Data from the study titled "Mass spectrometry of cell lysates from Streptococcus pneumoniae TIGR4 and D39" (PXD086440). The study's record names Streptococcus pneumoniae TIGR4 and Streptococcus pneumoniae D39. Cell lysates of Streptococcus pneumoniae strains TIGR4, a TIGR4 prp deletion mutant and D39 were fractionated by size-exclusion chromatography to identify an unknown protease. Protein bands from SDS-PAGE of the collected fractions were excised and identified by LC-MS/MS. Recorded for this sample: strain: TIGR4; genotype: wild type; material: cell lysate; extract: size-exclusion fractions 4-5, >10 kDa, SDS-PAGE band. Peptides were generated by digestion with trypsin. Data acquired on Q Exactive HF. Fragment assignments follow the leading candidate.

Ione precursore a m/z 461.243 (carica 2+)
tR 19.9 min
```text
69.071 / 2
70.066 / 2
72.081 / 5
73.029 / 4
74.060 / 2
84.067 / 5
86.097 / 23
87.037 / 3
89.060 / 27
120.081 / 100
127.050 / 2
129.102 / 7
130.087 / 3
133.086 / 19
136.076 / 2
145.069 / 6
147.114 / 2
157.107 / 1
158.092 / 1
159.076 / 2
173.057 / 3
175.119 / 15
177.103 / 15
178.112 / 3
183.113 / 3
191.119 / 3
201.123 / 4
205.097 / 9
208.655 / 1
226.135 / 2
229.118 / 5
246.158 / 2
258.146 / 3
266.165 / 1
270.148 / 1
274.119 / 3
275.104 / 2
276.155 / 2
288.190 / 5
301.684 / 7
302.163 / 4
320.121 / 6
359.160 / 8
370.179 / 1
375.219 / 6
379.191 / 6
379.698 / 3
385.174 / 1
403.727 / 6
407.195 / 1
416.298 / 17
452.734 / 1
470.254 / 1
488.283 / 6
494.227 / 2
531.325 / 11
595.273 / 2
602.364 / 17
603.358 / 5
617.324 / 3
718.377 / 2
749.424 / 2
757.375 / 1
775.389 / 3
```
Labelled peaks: 175.119 y_1 +R, 416.298 y_3 +KL, 531.325 y_4 +D, 266.165 y_4++, 602.364 y_5 +A, 301.684 y_5++, 749.424 y_6 +F, 375.219 y_6++, 403.727 y_7++ +G, 173.057 b_2 +DG, 320.121 b_3 +F, 157.107 y_1-H2O, 158.092 y_1-NH3, 452.734 parent-NH3++, 177.103 internal GF-CO, 205.097 internal GF, 86.097 imm(L/I), 120.081 imm(F)
Peptide matches:
1. DGFADKLR (very high, 99%)
Calculated monoisotopic mass: 920.4716 Da; Explained intensity: 57%; Bond coverage: 6 of 7; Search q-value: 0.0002; Protein match: PTS system, fructose specific IIABC components (SPD_0773, A0A0H2ZN94); Protein positions: 127-134; Taxon: Streptococcus pneumoniae